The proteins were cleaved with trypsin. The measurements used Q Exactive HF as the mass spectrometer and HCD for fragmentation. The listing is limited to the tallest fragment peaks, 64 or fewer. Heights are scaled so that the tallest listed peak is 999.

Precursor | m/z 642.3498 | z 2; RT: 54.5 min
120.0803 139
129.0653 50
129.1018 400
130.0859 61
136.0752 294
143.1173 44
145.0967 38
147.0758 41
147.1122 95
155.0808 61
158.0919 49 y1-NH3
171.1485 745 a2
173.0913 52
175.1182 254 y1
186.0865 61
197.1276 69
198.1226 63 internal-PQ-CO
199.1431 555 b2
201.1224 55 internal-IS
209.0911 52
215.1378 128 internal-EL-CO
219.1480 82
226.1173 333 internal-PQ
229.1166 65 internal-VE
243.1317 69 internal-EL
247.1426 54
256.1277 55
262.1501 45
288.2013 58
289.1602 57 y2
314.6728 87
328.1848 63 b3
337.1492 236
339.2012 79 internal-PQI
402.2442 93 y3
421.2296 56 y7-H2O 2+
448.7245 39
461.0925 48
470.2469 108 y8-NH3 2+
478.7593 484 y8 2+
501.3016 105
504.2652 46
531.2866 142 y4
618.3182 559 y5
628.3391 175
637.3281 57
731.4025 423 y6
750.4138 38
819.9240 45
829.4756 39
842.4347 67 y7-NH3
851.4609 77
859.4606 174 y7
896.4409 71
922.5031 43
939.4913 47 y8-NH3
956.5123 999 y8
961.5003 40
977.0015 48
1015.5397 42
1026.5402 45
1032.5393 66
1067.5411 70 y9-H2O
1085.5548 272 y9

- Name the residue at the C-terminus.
  R = arginine.

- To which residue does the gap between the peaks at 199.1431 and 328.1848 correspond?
  Measured gap 129.0417 versus residue mass 129.0426: a match to glutamate (E).

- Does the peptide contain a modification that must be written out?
  The answer is no.

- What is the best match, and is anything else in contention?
  * VVEPQISELNR, probability 99%

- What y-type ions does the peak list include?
  y1, y2, y3, y4, y5, y6, y7, y8 and y9.

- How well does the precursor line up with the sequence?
  The calculated m/z comes out at 642.3513, for an error of -2.4 ppm.

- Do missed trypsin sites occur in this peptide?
  None present.

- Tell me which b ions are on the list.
  b2 and b3.